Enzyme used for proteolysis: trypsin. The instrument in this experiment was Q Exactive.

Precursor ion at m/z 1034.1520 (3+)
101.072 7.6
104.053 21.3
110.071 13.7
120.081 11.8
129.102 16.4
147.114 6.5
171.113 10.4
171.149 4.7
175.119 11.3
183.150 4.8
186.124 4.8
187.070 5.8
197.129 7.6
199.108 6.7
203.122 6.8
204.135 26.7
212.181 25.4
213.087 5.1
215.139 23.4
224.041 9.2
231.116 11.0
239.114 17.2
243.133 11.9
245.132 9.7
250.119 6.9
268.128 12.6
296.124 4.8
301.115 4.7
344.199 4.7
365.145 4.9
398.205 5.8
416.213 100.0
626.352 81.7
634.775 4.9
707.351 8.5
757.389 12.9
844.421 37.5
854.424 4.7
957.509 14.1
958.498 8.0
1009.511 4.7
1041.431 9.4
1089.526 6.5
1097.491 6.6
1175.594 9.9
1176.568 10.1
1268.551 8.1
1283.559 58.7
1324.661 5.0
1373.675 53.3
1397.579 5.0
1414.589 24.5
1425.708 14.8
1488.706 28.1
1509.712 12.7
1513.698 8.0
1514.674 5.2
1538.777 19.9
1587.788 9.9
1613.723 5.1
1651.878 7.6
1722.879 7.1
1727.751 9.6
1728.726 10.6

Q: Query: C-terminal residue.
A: K (lysine).

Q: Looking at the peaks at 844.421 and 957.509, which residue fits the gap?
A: Taking the difference yields 113.088, in agreement with leucine or isoleucine (L/I), residue mass 113.084.

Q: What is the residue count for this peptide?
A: The peptide is 29 residues long.

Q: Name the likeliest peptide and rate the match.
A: EIGGNVHFENGEMVVDPTSMISMPLPN[Deamidated]GK
Conf.: very high

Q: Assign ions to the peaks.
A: 104.05 = imm M | 110.07 = imm H | 120.08 = imm F | 129.10 = y1-H2O+ | 147.11 = y1+ | 171.11 = internal IG | 186.12 = y2-H2O+ | 187.07 = internal GE | 199.11 = internal PT | 203.12 = internal MV-CO | 204.14 = y2+ | 213.09 = internal DP | 215.14 = a2+ | 231.12 = internal MV | 243.13 = b2+ | 245.13 = internal MI | 301.12 = internal ENG | 398.21 = y4-H2O+ | 416.21 = y4+ | 626.35 = y6+ | 707.35 = b7+ | 757.39 = y7+ | 844.42 = y8+ | 854.42 = b8+ | 957.51 = y9+ | 1097.49 = b10+ | 1175.59 = y11+ | 1283.56 = b12+ | 1373.68 = y13+ | 1397.58 = b13-NH3+ | 1414.59 = b13+ | 1488.71 = y14+ | 1513.70 = b14+ | 1587.79 = y15+ | 1727.75 = b16+

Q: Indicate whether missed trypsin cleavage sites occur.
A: None present.

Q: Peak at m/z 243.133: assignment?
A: The peak at m/z 243.133 is assigned to b2+, which represents the first 2 residues (EI), charge 1+.

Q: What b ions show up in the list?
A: b2, b7, b8, b10, b12, b13, b14 and b16.